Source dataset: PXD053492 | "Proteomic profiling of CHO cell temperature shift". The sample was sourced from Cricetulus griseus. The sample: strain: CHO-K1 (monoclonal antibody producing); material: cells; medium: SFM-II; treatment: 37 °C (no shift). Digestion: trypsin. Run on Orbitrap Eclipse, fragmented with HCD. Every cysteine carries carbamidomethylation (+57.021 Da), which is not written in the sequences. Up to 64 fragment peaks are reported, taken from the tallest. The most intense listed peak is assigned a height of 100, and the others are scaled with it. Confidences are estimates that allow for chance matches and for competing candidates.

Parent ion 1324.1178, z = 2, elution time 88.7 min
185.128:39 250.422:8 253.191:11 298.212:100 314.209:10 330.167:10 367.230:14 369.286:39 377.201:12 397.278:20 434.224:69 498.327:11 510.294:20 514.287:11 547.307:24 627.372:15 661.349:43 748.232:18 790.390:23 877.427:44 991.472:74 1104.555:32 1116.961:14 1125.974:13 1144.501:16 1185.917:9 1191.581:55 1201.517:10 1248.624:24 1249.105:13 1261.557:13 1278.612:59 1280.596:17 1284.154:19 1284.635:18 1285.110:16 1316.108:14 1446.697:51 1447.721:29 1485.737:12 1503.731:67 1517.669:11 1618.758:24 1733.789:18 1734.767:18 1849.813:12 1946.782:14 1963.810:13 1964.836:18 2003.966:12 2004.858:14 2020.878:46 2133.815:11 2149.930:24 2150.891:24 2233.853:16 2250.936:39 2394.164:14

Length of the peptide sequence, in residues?
Residues: 26.

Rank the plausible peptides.
LALVTEGDDDDGPASSLNSENLGTEK [near certain]

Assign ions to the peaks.
y3 +TEK 377.20, y4 +G 434.22, y5 +L 547.31, y6 +N 661.35, y7 +E 790.39, y8 +S 877.43, y9 +N 991.47, y10 +L 1104.56, y11 +S 1191.58, y12 +S 1278.61, y14 +PA 1446.70, y15 +G 1503.73, y16 +D 1618.76, y17 +D 1733.79, y19 +DD 1963.81, y20 +G 2020.88, y21 +E 2149.93, y22 +T 2250.94, y22++ 1125.97, b2 +LA 185.13, b3 +L 298.21, b4 +V 397.28, b5 +T 498.33, b6 +E 627.37, b11 1144.50, b12 +G 1201.52, y15-H2O 1485.74, y19-NH3 1946.78, y22-H2O++ 1116.96, a4 369.29, internal LVT 314.21, internal VTE 330.17